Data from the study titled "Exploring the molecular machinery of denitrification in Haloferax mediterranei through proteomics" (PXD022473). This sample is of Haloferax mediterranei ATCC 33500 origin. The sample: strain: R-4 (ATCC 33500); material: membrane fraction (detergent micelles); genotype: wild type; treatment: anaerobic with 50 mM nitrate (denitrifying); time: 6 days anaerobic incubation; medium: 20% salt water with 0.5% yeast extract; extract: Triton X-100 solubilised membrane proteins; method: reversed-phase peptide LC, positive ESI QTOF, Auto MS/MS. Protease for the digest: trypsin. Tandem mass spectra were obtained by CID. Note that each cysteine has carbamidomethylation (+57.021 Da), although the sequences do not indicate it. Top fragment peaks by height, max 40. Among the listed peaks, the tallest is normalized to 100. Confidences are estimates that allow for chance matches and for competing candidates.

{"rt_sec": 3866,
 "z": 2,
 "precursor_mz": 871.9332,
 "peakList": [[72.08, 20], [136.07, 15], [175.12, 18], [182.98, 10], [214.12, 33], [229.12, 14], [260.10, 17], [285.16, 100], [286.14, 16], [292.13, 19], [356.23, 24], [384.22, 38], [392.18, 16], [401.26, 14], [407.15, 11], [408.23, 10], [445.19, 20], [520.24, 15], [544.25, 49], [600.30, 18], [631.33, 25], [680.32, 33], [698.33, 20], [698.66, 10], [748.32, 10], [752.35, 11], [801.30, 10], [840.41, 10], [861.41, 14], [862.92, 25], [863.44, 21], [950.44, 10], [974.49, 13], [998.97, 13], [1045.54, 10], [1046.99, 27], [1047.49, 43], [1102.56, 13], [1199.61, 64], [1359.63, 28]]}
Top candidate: VNAVCPGAIETPMIDR
Probability: 99%
Mods: only the fixed ones; Chemical formula: C73H123N21O24S2; Error: +1.6 ppm; Cleavages seen: 10 of 15; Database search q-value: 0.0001; Taxon: Haloferax mediterranei; Observed mass: 1741.852 Da
Peak identities:
- 72.08: immonium V
- 175.12: y1
- 214.12: b2
- 229.12: internal ID
- 285.16: b3
- 356.23: a4
- 384.22: b4
- 445.19: internal NAVC
- 544.25: b5
- 600.30: y11^2
- 631.33: y5
- 680.32: y12^2
- 698.33: b7
- 752.35: b8-NH3
- 861.41: y7
- 862.92: parent-H2O^2
- 974.49: y8
- 1045.54: y9
- 1102.56: y10
- 1199.61: y11
- 1359.63: y12